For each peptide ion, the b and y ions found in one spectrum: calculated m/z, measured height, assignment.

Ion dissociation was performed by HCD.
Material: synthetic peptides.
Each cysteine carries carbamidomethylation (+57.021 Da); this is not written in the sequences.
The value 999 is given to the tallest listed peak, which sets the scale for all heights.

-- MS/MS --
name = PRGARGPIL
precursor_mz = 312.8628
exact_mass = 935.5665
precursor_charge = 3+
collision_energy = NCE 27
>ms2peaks
  127.584/10 b2(2+)
  132.102/969 y1
  245.186/10 y2
  254.161/80 b2
  269.664/210 b5(2+)
  298.175/999 b6(2+)
  346.701/979 b7(2+)
  382.220/40 b4
  403.243/929 b8(2+)
  538.321/20 b5
  595.342/10 b6
  692.395/190 b7

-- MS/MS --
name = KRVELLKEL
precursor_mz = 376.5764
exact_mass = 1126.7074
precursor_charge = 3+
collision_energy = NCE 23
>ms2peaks
  132.102/999 y1
  251.665/80 y4(2+)
  257.161/80 b4(2+)
  261.145/40 y2
  308.207/80 y5(2+)
  313.703/120 b5(2+)
  370.245/120 b6(2+)
  389.239/400 y3
  434.292/280 b7(2+)
  498.814/519 b8(2+)
  500.314/400 y8(2+)
  502.324/519 y4
  513.314/80 b4
  615.408/200 y5
  626.398/80 b5
  739.482/280 b6

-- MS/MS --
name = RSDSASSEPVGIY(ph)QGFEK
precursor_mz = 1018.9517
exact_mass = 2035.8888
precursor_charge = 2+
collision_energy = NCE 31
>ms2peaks
  147.113/280 y1
  276.155/140 y2
  359.167/380 b3
  423.224/140 y3
  480.245/360 y4
  517.237/70 b5
  608.304/90 y5
  609.284/140 y10(2+)
  691.301/140 b7
  820.343/999 b8
  851.333/420 y6
  1016.464/629 b10
  1021.439/500 y8
  1073.486/250 b11
  1186.570/500 b12
  1217.560/579 y10
  1429.599/90 b13

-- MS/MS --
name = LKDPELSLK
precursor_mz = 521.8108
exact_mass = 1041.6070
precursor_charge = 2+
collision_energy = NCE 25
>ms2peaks
  147.113/40 y1
  242.186/330 b2
  260.197/20 y2
  347.229/30 y3
  357.213/260 b3
  460.313/40 y4
  465.269/360 y8(2+)
  589.356/10 y5
  686.408/589 y6
  696.393/10 b6
  783.425/30 b7
  801.435/999 y7
  896.509/30 b8
  929.530/40 y8

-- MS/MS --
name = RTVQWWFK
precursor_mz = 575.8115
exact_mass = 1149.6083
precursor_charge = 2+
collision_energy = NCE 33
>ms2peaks
  147.113/619 y1
  294.181/539 y2
  336.185/30 b5(2+)
  357.224/80 b3
  480.261/140 y3
  485.283/519 b4
  666.340/50 y4
  671.362/999 b5
  857.442/789 b6
  994.515/40 y7
  1004.510/300 b7

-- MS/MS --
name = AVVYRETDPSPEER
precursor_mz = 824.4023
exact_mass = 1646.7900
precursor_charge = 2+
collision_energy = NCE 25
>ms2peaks
  175.119/50 y1
  304.162/80 y2
  530.257/10 y4
  714.342/999 y6
  934.463/909 b8
  1059.459/10 y9
  1118.548/20 b10
  1344.643/50 b12
  1473.686/30 b13

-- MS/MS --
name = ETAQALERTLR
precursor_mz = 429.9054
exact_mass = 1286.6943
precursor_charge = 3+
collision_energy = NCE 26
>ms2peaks
  175.119/20 y1
  231.098/20 b2
  273.180/30 y4(2+)
  337.701/80 y5(2+)
  389.251/10 y3
  394.243/220 y6(2+)
  429.761/999 y7(2+)
  493.791/440 y8(2+)
  529.309/649 y9(2+)
  579.833/110 y10(2+)

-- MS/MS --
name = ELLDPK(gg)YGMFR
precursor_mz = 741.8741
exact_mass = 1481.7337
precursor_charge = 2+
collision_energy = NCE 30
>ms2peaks
  175.119/50 y1
  243.134/290 b2
  322.187/30 y2
  356.218/20 b3
  453.228/60 y3
  458.229/10 y6(2+)
  471.245/40 b4
  506.755/999 y7(2+)
  510.249/130 y4
  564.269/120 y8(2+)
  620.811/40 y9(2+)
  673.313/190 y5
  677.353/20 y10(2+)
  915.451/60 y6
  1012.503/829 y7
  1127.530/280 y8
  1240.614/90 y9